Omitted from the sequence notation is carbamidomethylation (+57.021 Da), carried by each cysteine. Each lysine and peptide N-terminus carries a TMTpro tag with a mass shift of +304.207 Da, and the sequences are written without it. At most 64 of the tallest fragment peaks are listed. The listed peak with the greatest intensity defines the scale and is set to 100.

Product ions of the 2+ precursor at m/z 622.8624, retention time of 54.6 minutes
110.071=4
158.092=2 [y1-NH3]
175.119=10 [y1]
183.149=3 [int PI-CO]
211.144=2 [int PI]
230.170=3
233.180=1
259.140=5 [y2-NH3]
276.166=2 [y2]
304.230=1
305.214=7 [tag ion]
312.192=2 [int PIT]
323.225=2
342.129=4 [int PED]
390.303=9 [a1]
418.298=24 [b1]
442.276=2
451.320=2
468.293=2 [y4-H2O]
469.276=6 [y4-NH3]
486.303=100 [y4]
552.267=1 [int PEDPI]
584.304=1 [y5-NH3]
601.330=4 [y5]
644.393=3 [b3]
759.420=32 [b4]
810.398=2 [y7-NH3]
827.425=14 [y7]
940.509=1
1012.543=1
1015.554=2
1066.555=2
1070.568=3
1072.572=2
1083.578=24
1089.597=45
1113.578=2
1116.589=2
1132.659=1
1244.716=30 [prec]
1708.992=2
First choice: LPEDPITR - 0.99
Chemical formula: C49[13C]7H94N12[15N]2O17
Monoisotopic mass: 1243.7097 Da
Precursor mass error: +0.4 ppm
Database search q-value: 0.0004
Residues whose order the peaks leave open: P2-E3, P5-I6

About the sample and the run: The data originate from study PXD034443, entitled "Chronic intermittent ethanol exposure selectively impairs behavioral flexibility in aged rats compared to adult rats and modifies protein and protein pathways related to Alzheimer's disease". This one is from Rattus norvegicus. Proteins were subjected to digestion with trypsin. Analysis was carried out on Q Exactive HF.